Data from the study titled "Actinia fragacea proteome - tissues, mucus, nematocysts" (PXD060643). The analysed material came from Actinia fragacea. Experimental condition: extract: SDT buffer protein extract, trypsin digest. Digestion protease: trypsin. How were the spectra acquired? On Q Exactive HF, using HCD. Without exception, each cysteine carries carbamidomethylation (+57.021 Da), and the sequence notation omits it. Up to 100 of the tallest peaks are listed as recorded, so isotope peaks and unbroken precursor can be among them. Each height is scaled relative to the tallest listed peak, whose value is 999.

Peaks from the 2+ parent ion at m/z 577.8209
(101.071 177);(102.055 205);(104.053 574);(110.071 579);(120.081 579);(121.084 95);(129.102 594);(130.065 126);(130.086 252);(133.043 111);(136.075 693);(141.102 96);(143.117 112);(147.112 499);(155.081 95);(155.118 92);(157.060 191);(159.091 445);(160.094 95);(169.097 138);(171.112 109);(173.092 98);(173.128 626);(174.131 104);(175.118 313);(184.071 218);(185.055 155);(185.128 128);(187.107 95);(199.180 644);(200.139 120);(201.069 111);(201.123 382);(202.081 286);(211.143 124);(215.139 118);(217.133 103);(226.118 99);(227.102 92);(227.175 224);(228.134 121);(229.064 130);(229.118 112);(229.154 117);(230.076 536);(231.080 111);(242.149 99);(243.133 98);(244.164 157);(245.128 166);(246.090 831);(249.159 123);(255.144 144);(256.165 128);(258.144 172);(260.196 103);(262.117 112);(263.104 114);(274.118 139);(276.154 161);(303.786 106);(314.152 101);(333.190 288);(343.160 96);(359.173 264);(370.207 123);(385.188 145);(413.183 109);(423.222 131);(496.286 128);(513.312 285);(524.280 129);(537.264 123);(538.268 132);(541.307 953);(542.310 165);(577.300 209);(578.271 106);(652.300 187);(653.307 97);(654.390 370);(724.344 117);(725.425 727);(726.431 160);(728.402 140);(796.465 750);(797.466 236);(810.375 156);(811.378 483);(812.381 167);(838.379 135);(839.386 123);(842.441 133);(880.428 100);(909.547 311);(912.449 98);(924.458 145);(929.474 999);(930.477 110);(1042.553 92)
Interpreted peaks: y5 (541.307) | b2 (246.090) | y8 (796.465) | y7 (725.425) | immonium M (104.053) | y6 (654.390) | y1 (175.118) | y9 (909.547) | b3 (359.173) | y8 isotope (797.466) | y5 isotope (542.310) | y7 isotope (726.431) | y2-NH3 (255.144) | b2-NH3 (229.064) | y5-NH3 (524.280) | internal LAA (256.165) | internal NLAA (370.207) | b4-NH3 (413.183)
Leading candidate: MNLAALPTAPR, 99%
Modifications: none; Elemental formula: C50H87N15O14S; Precursor mass error: -0.4 ppm; Cleavages seen: 6 of 10; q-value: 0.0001; Specificity: one end was not made by the enzyme